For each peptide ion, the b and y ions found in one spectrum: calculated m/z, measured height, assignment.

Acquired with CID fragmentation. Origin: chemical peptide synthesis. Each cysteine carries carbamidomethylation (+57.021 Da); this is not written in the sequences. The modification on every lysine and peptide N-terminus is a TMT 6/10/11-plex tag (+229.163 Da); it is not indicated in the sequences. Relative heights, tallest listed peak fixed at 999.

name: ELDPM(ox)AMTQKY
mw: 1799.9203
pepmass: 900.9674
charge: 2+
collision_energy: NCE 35
ms2:
- [587.324, 999, "b3"]
- [1214.611, 579, "y8"]
- [810.430, 184, "b10^2"]
- [359.213, 79, "b1"]
- [472.297, 79, "b2"]
- [539.339, 53, "y2"]
- [768.445, 53, "y4"]
- [1033.490, 53, "b7"]
- [667.398, 26, "y3"]
- [831.412, 26, "b5"]
- [970.523, 26, "y6"]
- [1329.638, 26, "y9"]
- [1442.722, 26, "y10"]

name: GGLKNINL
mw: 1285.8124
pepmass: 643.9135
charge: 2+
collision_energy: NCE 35
ms2:
- [578.366, 999, "b7^2"]
- [521.345, 340, "b6^2"]
- [464.803, 250, "b5^2"]
- [472.311, 90, "y6^2"]
- [407.781, 60, "b4^2"]
- [500.821, 50, "y7^2"]
- [830.530, 40, "y5"]
- [1000.635, 40, "y7"]
- [457.297, 30, "b3"]
- [287.192, 20, "b1"]
- [344.213, 20, "b2"]
- [814.555, 20, "b4"]
- [928.598, 20, "b5"]
- [1041.682, 20, "b6"]
- [359.229, 10, "y3"]
- [943.614, 10, "y6"]

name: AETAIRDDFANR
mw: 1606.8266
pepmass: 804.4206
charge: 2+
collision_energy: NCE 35
ms2:
- [507.267, 999, "y4"]
- [1101.574, 952, "b8"]
- [986.547, 576, "b7"]
- [622.294, 552, "y5"]
- [717.365, 341, "b11^2"]
- [589.799, 176, "y10^2"]
- [737.321, 141, "y6"]
- [551.291, 106, "b8^2"]
- [430.250, 94, "b2"]
- [871.520, 82, "b6"]
- [1433.722, 82, "b11"]
- [602.335, 71, "b4"]
- [715.419, 71, "b5"]
- [624.825, 47, "b9^2"]
- [660.343, 47, "b10^2"]
- [1178.591, 47, "y10"]
- [493.777, 35, "b7^2"]
- [531.298, 35, "b3"]
- [654.321, 35, "y11^2"]
- [301.207, 24, "b1"]
- [360.199, 24, "y3"]
- [1248.642, 12, "b9"]
- [1319.679, 12, "b10"]

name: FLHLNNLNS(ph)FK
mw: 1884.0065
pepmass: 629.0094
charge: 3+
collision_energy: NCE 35
ms2:
- [598.343, 999, "b8^2"]
- [541.321, 789, "b7^2"]
- [376.276, 599, "y1"]
- [484.779, 579, "b6^2"]
- [523.344, 440, "y2"]
- [490.323, 330, "b2"]
- [427.758, 320, "b5^2"]
- [690.343, 260, "y3"]
- [804.385, 250, "y4"]
- [377.239, 220, "b1"]
- [573.281, 180, "y7^2"]
- [314.194, 170, "b3^2"]
- [740.466, 170, "b4"]
- [516.260, 110, "y6^2"]
- [698.353, 100, "y9^2"]
- [854.509, 100, "b5"]
- [754.895, 90, "y10^2"]
- [370.736, 80, "b4^2"]
- [459.238, 80, "y5^2"]
- [917.469, 80, "y5"]
- [1031.512, 60, "y6"]
- [968.552, 40, "b6"]
- [1081.636, 40, "b7"]
- [681.842, 30, "b9^2"]
- [1145.555, 30, "y7"]
- [345.675, 20, "y3^2"]
- [402.696, 20, "y4^2"]
- [188.642, 10, "y1^2"]